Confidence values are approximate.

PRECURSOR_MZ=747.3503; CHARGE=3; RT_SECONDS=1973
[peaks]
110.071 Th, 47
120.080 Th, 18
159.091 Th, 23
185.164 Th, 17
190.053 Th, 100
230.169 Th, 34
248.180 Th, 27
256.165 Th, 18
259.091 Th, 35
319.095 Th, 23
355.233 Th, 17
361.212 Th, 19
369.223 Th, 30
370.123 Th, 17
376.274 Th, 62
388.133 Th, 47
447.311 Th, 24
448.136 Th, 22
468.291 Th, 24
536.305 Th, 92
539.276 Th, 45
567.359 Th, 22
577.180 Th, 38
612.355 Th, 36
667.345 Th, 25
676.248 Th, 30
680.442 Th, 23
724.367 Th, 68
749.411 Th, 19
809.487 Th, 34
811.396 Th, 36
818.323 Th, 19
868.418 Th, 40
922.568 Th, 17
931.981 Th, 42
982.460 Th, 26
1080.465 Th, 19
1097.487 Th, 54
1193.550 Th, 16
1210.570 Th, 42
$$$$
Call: (+42.01)-M(+15.99)EEEVAALVIDNGSGMC(+57.02)K(+229.16) - 0.99
PTMs: acetylation on the N-terminus, oxidation on M1, carbamidomethylation on C17 and a TMT 6/10/11-plex tag on K18; Monoisotopic mass: 2239.0373 Da; Precursor mass error: -3.7 ppm; Cleavages seen: 15 of 17; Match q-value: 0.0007; Protein's organism: Chaetomium thermophilum; Neutral mass: 2239.029 Da; Residues whose order the peaks leave open: L8-V9
Peak annotations: 190.053 b1 | 230.169 cleaved tag | 256.165 int. AAL | 259.091 int. EE | 319.095 b2 | 355.233 int. VAAL | 370.123 int. EEE-18 | 376.274 y1 | 388.133 int. EEE | 448.136 b3 | 536.305 y2 | 577.180 b4 | 667.345 y3 | 676.248 b5 | 724.367 y4 | 811.396 y5 | 818.323 b7 | 868.418 y6 | 982.460 y7 | 1080.465 y8-17 | 1097.487 y8 | 1193.550 y9-17 | 1210.570 y9

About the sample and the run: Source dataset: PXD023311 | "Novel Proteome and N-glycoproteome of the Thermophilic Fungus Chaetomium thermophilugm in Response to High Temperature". The analysed material came from Thermochaetoides thermophila. Recorded for this sample: strain: CGMCC 3.17990; material: mycelium; medium: CCM medium; time: 3 days growth; temperature: 30, 50 and 55 °C mixed in one TMT set; fraction: 5. Cleaved with trypsin. The instrument was Q Exactive Plus, and the fragmentation method was HCD.